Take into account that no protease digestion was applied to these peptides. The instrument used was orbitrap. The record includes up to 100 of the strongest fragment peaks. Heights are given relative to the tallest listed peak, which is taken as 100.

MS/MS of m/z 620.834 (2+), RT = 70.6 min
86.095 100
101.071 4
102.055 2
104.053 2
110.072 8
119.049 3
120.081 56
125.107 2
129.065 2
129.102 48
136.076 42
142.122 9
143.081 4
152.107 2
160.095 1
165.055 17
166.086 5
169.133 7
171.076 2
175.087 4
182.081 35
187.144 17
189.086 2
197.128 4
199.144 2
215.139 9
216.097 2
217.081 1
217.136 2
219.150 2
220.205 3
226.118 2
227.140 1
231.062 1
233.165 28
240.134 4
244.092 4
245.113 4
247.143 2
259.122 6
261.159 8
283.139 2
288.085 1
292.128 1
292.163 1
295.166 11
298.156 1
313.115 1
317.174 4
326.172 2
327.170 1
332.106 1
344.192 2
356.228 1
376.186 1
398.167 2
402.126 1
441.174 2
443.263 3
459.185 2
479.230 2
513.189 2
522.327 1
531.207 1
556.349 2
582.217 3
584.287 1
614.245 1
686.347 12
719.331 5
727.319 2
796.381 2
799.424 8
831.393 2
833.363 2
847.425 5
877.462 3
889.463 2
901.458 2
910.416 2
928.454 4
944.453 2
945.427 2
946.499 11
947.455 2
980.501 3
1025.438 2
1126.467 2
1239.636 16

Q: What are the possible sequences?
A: FLDQSQKVLY
Conf.: high
Also possible: none found

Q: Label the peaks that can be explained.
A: 86.095 imm(L/I); 101.071 imm(Q); 120.081 imm(F); 136.076 imm(Y); 182.081 y1; 216.097 int(QS); 233.165 a2; 244.092 int(DQ); 261.159 b2; 295.166 y2; 344.192 int(SQK); 356.228 int(QKV); 376.186 b3; 443.263 int(SQKV); 459.185 int(DQSQ); 522.327 y4; 719.331 b6; 847.425 b7; 946.499 b8; 980.501 y8

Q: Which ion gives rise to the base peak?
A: What appears at m/z 86.095 is imm(L/I), namely the immonium ion of leucine or isoleucine.

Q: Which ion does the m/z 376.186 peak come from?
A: The peak at m/z 376.186 belongs to b3, i.e. the first 3 residues (FLD), charge 1+.

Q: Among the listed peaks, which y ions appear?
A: y1, y2, y4 and y8.